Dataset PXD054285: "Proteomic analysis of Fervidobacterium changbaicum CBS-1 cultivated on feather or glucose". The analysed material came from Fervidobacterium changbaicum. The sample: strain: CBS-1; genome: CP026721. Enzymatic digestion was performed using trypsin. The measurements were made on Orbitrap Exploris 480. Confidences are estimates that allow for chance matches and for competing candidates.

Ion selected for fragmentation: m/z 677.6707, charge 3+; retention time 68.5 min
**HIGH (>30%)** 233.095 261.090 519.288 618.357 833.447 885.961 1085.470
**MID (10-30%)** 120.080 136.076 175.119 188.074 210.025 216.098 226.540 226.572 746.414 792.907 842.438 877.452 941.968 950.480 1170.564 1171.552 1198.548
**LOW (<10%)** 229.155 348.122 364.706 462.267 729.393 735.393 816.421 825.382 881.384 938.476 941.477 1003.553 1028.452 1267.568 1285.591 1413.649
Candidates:
#1 MESVDRYFGISQVGSTVR (99%)
Mods: none | Theoretical neutral mass: 2029.9891 Da | Protein match: NCS2 family permease (CBS1_10130, A0ABX5QUH0) | Protein's organism: Fervidobacterium changbaicum | Residues the ladder does not order: R6-Y7, S15-V17
Fragment assignments:
120.080,imm(F)
136.076,imm(Y)
175.119,y1
216.098,int(SQ)
233.095,a2
261.090,b2
348.122,b3
364.706,y7-H2O 2+
462.267,y4
519.288,y5
618.357,y6
729.393,y7-NH3
735.393,y13 2+
746.414,y7
792.907,y14 2+
816.421,y8-NH3
833.447,y8
842.438,y15 2+
877.452,y16-NH3 2+
881.384,b7
885.961,y16 2+
941.477,y17-H2O 2+
941.968,y17-NH3 2+
950.480,y17 2+
1003.553,y10
1028.452,b8
1085.470,b9
1170.564,a10
1198.548,b10
1267.568,b11-H2O
1285.591,b11
1413.649,b12